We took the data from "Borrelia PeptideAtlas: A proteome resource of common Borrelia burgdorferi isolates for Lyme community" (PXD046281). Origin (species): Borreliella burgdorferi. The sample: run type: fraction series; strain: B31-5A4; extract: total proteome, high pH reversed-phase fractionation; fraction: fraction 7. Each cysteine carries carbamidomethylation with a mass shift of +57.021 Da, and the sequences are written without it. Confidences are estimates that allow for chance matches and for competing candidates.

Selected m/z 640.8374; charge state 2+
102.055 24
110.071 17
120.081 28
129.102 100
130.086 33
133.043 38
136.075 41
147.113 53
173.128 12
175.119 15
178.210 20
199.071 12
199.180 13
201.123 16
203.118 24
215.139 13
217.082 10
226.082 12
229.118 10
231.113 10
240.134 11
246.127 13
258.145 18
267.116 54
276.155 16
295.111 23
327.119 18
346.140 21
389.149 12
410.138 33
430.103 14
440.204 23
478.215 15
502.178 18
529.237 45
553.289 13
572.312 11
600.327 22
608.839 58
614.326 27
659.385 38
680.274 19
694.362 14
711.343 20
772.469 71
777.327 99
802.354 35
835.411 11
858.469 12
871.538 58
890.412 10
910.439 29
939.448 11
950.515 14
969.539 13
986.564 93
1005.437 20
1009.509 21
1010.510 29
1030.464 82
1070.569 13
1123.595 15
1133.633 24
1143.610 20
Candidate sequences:
* M[+15.9949]FDVLNRLEK (confident, 99%)
Mass error: +0.6 ppm | Intensity explained: 45% | Residues whose order the peaks leave open: N6-L8
Interpreted peaks: 129.102 y1-18, 986.564 y8, 772.469 y6, 608.839 precursor-64^2, 871.538 y7, 267.116 a2, 147.113 y1, 659.385 y5, 410.138 b3, 130.086 y1-17, 120.081 F immonium, 1133.633 y9, 102.055 E immonium, 295.111 b2, 346.140 b3-64, 258.145 y2-18, 276.155 y2, 969.539 y8-17, 1070.569 b9-64, 231.113 b2-64